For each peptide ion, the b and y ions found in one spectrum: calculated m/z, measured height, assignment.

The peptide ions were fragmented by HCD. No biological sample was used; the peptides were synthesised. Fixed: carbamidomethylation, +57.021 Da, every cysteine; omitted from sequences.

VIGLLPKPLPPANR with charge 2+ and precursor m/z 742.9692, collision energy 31
- peak 175.119 I=19 [y1]
- peak 213.160 I=12 [b2]
- peak 270.181 I=23 [b3]
- peak 383.265 I=29 [b4]
- peak 495.298 I=12 [y9²⁺]
- peak 496.349 I=3 [b5]
- peak 554.305 I=15 [y5]
- peak 636.893 I=11 [y12²⁺]
- peak 764.441 I=46 [y7]
- peak 989.589 I=100 [y9]
- peak 1102.673 I=10 [y10]

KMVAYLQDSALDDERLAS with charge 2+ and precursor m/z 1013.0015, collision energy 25
- peak 359.211 I=16 [b3]
- peak 430.248 I=23 [b4]
- peak 446.272 I=11 [y4]
- peak 575.315 I=55 [y5]
- peak 593.312 I=30 [b5]
- peak 690.342 I=23 [y6]
- peak 706.396 I=35 [b6]
- peak 805.369 I=23 [y7]
- peak 834.454 I=14 [b7]
- peak 868.420 I=20 [b15²⁺]
- peak 883.434 I=18 [y16²⁺]
- peak 918.453 I=20 [y8]
- peak 924.962 I=20 [b16²⁺]
- peak 949.481 I=27 [b8]
- peak 960.480 I=100 [b17²⁺]
- peak 989.490 I=19 [y9]
- peak 1076.522 I=42 [y10]
- peak 1191.549 I=31 [y11]
- peak 1319.607 I=26 [y12]
- peak 1432.691 I=17 [y13]

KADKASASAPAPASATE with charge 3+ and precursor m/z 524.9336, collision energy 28
- peak 148.060 I=58 [y1]
- peak 200.139 I=1 [b2]
- peak 249.108 I=100 [y2]
- peak 301.169 I=1 [b6²⁺]
- peak 315.166 I=3 [b3]
- peak 320.145 I=5 [y3]
- peak 336.687 I=3 [b7²⁺]
- peak 380.203 I=4 [b8²⁺]
- peak 415.722 I=19 [b9²⁺]
- peak 443.261 I=2 [b4]
- peak 464.248 I=12 [b10²⁺]
- peak 499.767 I=73 [b11²⁺]
- peak 514.298 I=2 [b5]
- peak 548.293 I=12 [b12²⁺]
- peak 583.812 I=41 [b13²⁺]
- peak 601.330 I=3 [b6]
- peak 627.328 I=36 [b14²⁺]
- peak 629.817 I=1 [y14²⁺]
- peak 662.846 I=39 [b15²⁺]
- peak 672.367 I=5 [b7]
- peak 713.370 I=14 [b16²⁺]
- peak 743.357 I=2 [y8]
- peak 759.400 I=4 [b8]
- peak 830.437 I=22 [b9]
- peak 927.489 I=2 [b10]
- peak 998.527 I=22 [b11]
- peak 1166.616 I=1 [b13]

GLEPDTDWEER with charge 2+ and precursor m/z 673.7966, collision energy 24
- peak 171.113 I=41 [b2]
- peak 175.119 I=7 [y1]
- peak 300.155 I=16 [b3]
- peak 304.162 I=6 [y2]
- peak 397.208 I=2 [b4]
- peak 433.204 I=6 [y3]
- peak 524.223 I=100 [y8²⁺]
- peak 588.744 I=8 [y9²⁺]
- peak 619.283 I=10 [y4]
- peak 734.310 I=7 [y5]
- peak 835.358 I=7 [y6]
- peak 950.385 I=5 [y7]
- peak 1047.438 I=85 [y8]
- peak 1176.480 I=6 [y9]

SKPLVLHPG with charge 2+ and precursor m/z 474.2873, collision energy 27
- peak 173.092 I=19 [y2]
- peak 216.134 I=43 [b2]
- peak 310.151 I=9 [y3]
- peak 313.187 I=1 [b3]
- peak 366.724 I=59 [y7²⁺]
- peak 388.245 I=1 [b7²⁺]
- peak 423.235 I=4 [y4]
- peak 430.771 I=3 [y8²⁺]
- peak 522.303 I=10 [y5]
- peak 525.340 I=1 [b5]
- peak 635.388 I=7 [y6]
- peak 638.424 I=1 [b6]
- peak 732.440 I=100 [y7]
- peak 775.482 I=8 [b7]

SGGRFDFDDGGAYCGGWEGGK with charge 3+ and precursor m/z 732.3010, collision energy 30
- peak 145.061 I=6 [b2]
- peak 147.113 I=17 [y1]
- peak 204.134 I=10 [y2]
- peak 261.156 I=36 [y3]
- peak 390.198 I=21 [y4]
- peak 425.679 I=20 [y8²⁺]
- peak 499.204 I=9 [b9²⁺]
- peak 507.211 I=20 [y9²⁺]
- peak 527.715 I=10 [b10²⁺]
- peak 556.226 I=21 [b11²⁺]
- peak 576.278 I=14 [y5]
- peak 591.744 I=14 [b12²⁺]
- peak 620.279 I=16 [b6]
- peak 633.299 I=22 [y6]
- peak 690.321 I=96 [y7]
- peak 850.351 I=100 [y8]
- peak 882.374 I=21 [b8]
- peak 997.401 I=25 [b9]
- peak 997.410 I=25 [y18²⁺]
- peak 1013.415 I=54 [y9]
- peak 1084.452 I=12 [y10]
- peak 1111.444 I=23 [b11]
- peak 1182.481 I=59 [b12]
- peak 1345.544 I=15 [b13]

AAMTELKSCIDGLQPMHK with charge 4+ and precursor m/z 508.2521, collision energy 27
- peak 143.081 I=30 [b2]
- peak 147.113 I=21 [y1]
- peak 274.122 I=10 [b3]
- peak 284.172 I=10 [y2]
- peak 375.170 I=11 [b4]
- peak 405.718 I=16 [y7²⁺]
- peak 463.232 I=10 [y8²⁺]
- peak 512.265 I=100 [y4]
- peak 552.613 I=11 [y14³⁺]
- peak 586.296 I=51 [y15³⁺]
- peak 629.976 I=54 [y16³⁺]
- peak 640.324 I=22 [y5]
- peak 643.305 I=11 [y11²⁺]
- peak 653.655 I=19 [y17³⁺]
- peak 707.352 I=13 [y12²⁺]
- peak 763.895 I=29 [y13²⁺]
- peak 810.429 I=21 [y7]
- peak 828.416 I=25 [y14²⁺]
- peak 878.940 I=45 [y15²⁺]
- peak 925.456 I=20 [y8]

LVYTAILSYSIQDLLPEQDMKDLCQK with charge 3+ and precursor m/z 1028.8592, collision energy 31
- peak 147.113 I=2 [y1]
- peak 213.160 I=27 [b2]
- peak 275.171 I=3 [y2]
- peak 376.223 I=8 [b3]
- peak 435.202 I=12 [y3]
- peak 477.271 I=9 [b4]
- peak 548.308 I=33 [b5]
- peak 583.271 I=2 [y9²⁺]
- peak 661.392 I=19 [b6]
- peak 663.313 I=10 [y5]
- peak 696.318 I=31 [y11²⁺]
- peak 752.860 I=9 [y12²⁺]
- peak 774.476 I=5 [b7]
- peak 791.408 I=8 [y6]
- peak 809.402 I=5 [y13²⁺]
- peak 866.916 I=3 [y14²⁺]
- peak 922.448 I=18 [y7]
- peak 930.945 I=4 [y15²⁺]
- peak 987.487 I=4 [y16²⁺]
- peak 1031.003 I=14 [y17²⁺]
- peak 1037.475 I=5 [y8]
- peak 1112.535 I=12 [y18²⁺]
- peak 1156.051 I=26 [y19²⁺]
- peak 1165.534 I=5 [y9]
- peak 1212.593 I=26 [y20²⁺]
- peak 1269.135 I=13 [y21²⁺]
- peak 1269.146 I=13 [b22²⁺]
- peak 1294.577 I=2 [y10]
- peak 1304.653 I=5 [y22²⁺]
- peak 1355.177 I=5 [y23²⁺]
- peak 1391.629 I=100 [y11]
- peak 1436.709 I=6 [y24²⁺]
- peak 1504.713 I=17 [y12]
- peak 1617.797 I=7 [y13]
- peak 1732.824 I=4 [y14]
- peak 1860.883 I=2 [y15]

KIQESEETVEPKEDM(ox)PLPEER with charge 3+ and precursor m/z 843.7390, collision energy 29
- peak 175.119 I=8 [y1]
- peak 242.186 I=6 [b2]
- peak 304.162 I=14 [y2]
- peak 370.245 I=5 [b3]
- peak 433.204 I=1 [y3]
- peak 473.230 I=2 [b8²⁺]
- peak 499.287 I=4 [b4]
- peak 530.257 I=19 [y4]
- peak 586.320 I=1 [b5]
- peak 630.300 I=2 [y10²⁺]
- peak 643.341 I=1 [y5]
- peak 678.827 I=43 [y11²⁺]
- peak 715.362 I=3 [b6]
- peak 740.394 I=25 [y6]
- peak 743.348 I=4 [y12²⁺]
- peak 764.380 I=4 [b13²⁺]
- peak 792.882 I=3 [y13²⁺]
- peak 821.894 I=7 [b14²⁺]
- peak 844.405 I=100 [b7]
- peak 887.429 I=10 [y7]
- peak 895.412 I=3 [b15²⁺]
- peak 907.927 I=5 [y15²⁺]
- peak 945.452 I=6 [b8]
- peak 972.449 I=3 [y16²⁺]
- peak 1000.480 I=3 [b17²⁺]
- peak 1002.456 I=6 [y8]
- peak 1015.965 I=6 [y17²⁺]
- peak 1044.521 I=7 [b9]
- peak 1080.486 I=7 [y18²⁺]
- peak 1113.528 I=4 [b19²⁺]
- peak 1131.499 I=7 [y9]
- peak 1144.515 I=12 [y19²⁺]
- peak 1173.563 I=15 [b10]
- peak 1201.057 I=4 [y20²⁺]
- peak 1356.646 I=5 [y11]
- peak 1485.689 I=1 [y12]

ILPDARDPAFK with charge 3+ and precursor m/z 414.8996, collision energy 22
- peak 147.113 I=7 [y1]
- peak 227.175 I=14 [b2]
- peak 294.181 I=2 [y2]
- peak 402.722 I=18 [y7²⁺]
- peak 460.235 I=1 [y8²⁺]
- peak 462.271 I=16 [y4]
- peak 508.762 I=100 [y9²⁺]
- peak 548.793 I=15 [b10²⁺]
- peak 565.304 I=5 [y10²⁺]

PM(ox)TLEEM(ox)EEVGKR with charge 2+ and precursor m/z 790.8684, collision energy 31
- peak 175.119 I=42 [y1]
- peak 245.095 I=100 [b2]
- peak 303.214 I=8 [y2]
- peak 346.143 I=50 [b3]
- peak 360.235 I=33 [y3]
- peak 459.227 I=18 [b4]
- peak 459.304 I=19 [y4]
- peak 588.270 I=16 [b5]
- peak 588.346 I=16 [y5]
- peak 668.824 I=19 [y11²⁺]
- peak 717.389 I=14 [y6]
- peak 742.342 I=22 [y12²⁺]
- peak 864.424 I=29 [y7]
- peak 993.467 I=41 [y8]
- peak 1122.510 I=71 [y9]
- peak 1235.594 I=44 [y10]
- peak 1336.641 I=57 [y11]

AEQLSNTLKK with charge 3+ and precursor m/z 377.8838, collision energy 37
- peak 147.113 I=79 [y1]
- peak 201.087 I=63 [b2]
- peak 245.173 I=4 [y4²⁺]
- peak 275.208 I=100 [y2]
- peak 302.195 I=6 [y5²⁺]
- peak 329.146 I=15 [b3]
- peak 345.711 I=14 [y6²⁺]
- peak 388.292 I=32 [y3]
- peak 402.253 I=5 [y7²⁺]
- peak 489.340 I=42 [y4]
- peak 493.269 I=3 [b9²⁺]
- peak 603.382 I=25 [y5]
- peak 690.414 I=76 [y6]
- peak 803.499 I=11 [y7]

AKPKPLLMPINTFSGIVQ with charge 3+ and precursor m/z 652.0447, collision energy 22
- peak 147.076 I=70 [y1]
- peak 200.139 I=4 [b2]
- peak 246.145 I=42 [y2]
- peak 726.426 I=4 [b13²⁺]
- peak 769.942 I=5 [b14²⁺]
- peak 798.453 I=23 [b15²⁺]
- peak 854.995 I=77 [b16²⁺]
- peak 877.997 I=5 [y16²⁺]
- peak 879.548 I=9 [b8]
- peak 904.529 I=100 [b17²⁺]

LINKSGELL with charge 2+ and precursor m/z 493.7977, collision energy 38
- peak 132.102 I=100 [y1]
- peak 227.175 I=46 [b2]
- peak 245.186 I=39 [y2]
- peak 341.218 I=12 [b3]
- peak 469.313 I=10 [b4]
- peak 518.282 I=6 [y5]
- peak 556.345 I=10 [b5]
- peak 613.367 I=5 [b6]
- peak 646.377 I=31 [y6]
- peak 742.409 I=56 [b7]
- peak 760.420 I=67 [y7]
- peak 855.493 I=6 [b8]
- peak 873.504 I=13 [y8]